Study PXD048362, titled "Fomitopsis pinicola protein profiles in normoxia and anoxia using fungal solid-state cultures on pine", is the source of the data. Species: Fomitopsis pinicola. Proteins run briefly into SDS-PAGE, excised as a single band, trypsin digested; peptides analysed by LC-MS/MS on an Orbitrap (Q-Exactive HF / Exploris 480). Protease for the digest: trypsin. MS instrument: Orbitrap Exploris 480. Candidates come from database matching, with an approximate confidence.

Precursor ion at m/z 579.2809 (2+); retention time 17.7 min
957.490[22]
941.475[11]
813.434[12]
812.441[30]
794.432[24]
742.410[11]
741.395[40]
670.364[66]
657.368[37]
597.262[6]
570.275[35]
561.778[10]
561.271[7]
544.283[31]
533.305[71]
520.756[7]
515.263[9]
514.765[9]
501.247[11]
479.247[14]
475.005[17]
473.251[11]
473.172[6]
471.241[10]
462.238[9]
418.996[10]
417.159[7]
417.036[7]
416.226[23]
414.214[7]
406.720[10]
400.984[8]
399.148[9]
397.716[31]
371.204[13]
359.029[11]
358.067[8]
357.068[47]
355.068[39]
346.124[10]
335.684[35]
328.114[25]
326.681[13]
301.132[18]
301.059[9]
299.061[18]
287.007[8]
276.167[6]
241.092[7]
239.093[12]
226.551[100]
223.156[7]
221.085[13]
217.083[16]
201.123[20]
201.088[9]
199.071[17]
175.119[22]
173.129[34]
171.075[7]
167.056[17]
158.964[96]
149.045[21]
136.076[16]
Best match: ESEAAHGTVTR [firm]
Modified residues: none | Formula: C46H76N16O19 | Calculated mass: 1156.5473 Da | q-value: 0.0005 | Stretches of unproven order: G7-V9
Peak labels: 175.119: y1 | 276.167: y2 | 533.305: y5 | 670.364: y6 | 335.684: y6^2+ | 741.395: y7 | 371.204: y7^2+ | 812.441: y8 | 406.720: y8^2+ | 941.475: y9 | 471.241: y9^2+ | 514.765: y10^2+ | 217.083: b2 | 346.124: b3 | 417.159: b4 | 326.681: y6-H2O^2+ | 794.432: y8-H2O | 397.716: y8-H2O^2+ | 462.238: y9-H2O^2+ | 199.071: b2-H2O | 328.114: b3-H2O | 399.148: b4-H2O | 570.275: precursor-H2O^2+ | 173.129: internal TV-CO | 201.088: internal EA | 201.123: internal TV | 515.263: y10^2+ M+1